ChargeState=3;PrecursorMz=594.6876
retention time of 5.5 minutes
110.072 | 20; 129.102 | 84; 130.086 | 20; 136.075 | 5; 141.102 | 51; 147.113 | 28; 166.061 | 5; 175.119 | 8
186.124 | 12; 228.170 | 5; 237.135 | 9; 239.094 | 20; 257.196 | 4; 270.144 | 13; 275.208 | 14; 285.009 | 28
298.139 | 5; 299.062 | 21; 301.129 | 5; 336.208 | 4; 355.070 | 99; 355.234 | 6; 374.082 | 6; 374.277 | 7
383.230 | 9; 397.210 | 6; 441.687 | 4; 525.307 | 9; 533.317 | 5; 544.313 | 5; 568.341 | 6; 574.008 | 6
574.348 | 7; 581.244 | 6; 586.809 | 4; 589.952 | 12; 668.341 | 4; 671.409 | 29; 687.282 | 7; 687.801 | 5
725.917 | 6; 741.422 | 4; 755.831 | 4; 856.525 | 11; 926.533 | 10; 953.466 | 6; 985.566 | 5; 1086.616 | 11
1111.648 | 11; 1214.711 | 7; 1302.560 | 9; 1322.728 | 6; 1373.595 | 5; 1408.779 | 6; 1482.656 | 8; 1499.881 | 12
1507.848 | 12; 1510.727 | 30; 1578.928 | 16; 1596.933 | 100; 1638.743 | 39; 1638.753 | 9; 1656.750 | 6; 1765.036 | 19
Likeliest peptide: [+57.0215]-KPTAIKTEGKPAEVKK - 45% / K[+57.0215]PTAIKTEGKPAEVKK - 40%
From protein: Microtubule-associated protein 4 (MAP4, P27816) | Organism: Homo sapiens | Measured neutral mass: 1781.041 Da
Annotation for the first candidate:
* 129.10 = y1-H2O
* 130.09 = y1-NH3
* 147.11 = y1
* 186.12 = b1
* 257.20 = y2-H2O
* 270.14 = int(PTA)
* 275.21 = y2
* 298.14 = int(PAE)
* 336.21 = y6++
* 374.28 = y3
* 383.23 = int(PTAI)
* 397.21 = int(PAEV)
* 525.31 = int(PAEVK)
* 568.34 = b5
* 671.41 = y6
* 856.53 = y8
* 926.53 = b8
* 985.57 = y9
* 1086.62 = y10
* 1111.65 = b10
* 1214.71 = y11
* 1408.78 = b13
* 1499.88 = y14
* 1507.85 = b14
* 1578.93 = y15-H2O
* 1596.93 = y15

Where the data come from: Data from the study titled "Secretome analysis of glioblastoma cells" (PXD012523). The sample is from Homo sapiens. Conditions of this sample: strain: LN308 glioblastoma cell line; material: conditioned medium (secretome); medium: serum-free DMEM; extract: ethanol-precipitated proteins, tryptic digest. Digestion of the proteins employed trypsin. The instrument was Q Exactive.